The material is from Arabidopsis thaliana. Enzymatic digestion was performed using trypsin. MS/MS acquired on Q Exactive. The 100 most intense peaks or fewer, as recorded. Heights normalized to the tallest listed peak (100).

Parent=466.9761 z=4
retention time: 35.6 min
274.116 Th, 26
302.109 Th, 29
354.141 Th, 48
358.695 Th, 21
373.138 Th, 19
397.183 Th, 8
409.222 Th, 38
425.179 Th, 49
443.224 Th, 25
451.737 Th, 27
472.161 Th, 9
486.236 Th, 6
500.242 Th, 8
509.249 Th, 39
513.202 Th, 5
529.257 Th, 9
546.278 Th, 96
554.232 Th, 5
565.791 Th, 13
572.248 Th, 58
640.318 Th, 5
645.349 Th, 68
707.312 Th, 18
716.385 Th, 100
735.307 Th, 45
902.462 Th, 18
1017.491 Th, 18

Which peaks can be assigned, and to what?
m/z 409.222: y3 +SFR
m/z 546.278: y4 +H
m/z 645.349: y5 +V
m/z 716.385: y6 +A
m/z 358.695: y6^2+
m/z 902.462: y7 +W
m/z 451.737: y7^2+
m/z 1017.491: y8 +D
m/z 509.249: y8^2+
m/z 565.791: y9^2+ +L
m/z 354.141: b3 +SEH
m/z 425.179: b4 +A
m/z 572.248: b5 +F
m/z 735.307: b6 +Y
m/z 529.257: y4-NH3
m/z 443.224: y7-NH3^2+
m/z 500.242: y8-H2O^2+
m/z 554.232: b5-H2O
m/z 397.183: a4
m/z 707.312: a6
m/z 486.236: int(LDWA)

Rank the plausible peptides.
SEHAFYLDWAVHSFR
Est. probability: 95%
Runners-up: none close